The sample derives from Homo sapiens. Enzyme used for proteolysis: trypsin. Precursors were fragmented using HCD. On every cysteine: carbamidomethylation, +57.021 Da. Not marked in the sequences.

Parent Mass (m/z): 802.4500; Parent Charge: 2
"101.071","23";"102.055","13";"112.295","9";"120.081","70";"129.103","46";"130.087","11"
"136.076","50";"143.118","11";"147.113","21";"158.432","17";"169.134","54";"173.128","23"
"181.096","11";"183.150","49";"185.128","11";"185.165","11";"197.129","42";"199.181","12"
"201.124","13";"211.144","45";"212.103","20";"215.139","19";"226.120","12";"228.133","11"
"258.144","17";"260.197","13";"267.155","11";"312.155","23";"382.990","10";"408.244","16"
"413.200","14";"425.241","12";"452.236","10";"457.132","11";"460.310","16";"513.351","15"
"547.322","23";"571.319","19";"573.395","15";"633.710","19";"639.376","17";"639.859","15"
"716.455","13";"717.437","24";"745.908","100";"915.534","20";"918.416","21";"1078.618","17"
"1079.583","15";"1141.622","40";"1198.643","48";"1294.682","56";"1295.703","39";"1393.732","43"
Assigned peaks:
m/z 147.113: y1 +K
m/z 260.197: y2 +L
m/z 460.310: y4 +TV
m/z 573.395: y5 +L
m/z 915.534: y8 +NN(+0.98)I
m/z 1078.618: y9 +Y
m/z 1294.682: y11 +DT
m/z 1393.732: y12 +V
m/z 745.908: y13^2+ +P
m/z 211.144: b2 +IP
m/z 425.241: b4 +VD
m/z 918.416: b8
m/z 129.103: y1-H2O
m/z 130.087: y1-NH3
m/z 183.150: a2
m/z 312.155: internal PVD
m/z 413.200: internal PVDT
m/z 136.076: Imm-Y
Interpretation: IPVDTYNN(+0.98)ILTVLK
Posterior probability: 0.65
Other possibilities: IPVDTYN(+0.98)NILTVLK 0.30
Too few site-determining ions to place the modification firmly.
Protein: Vacuolar protein sorting-associated protein 35 (VPS35, Q96QK1)
Position in protein: 404-417
Taxon: Homo sapiens
Measured neutral mass: 1602.885 Da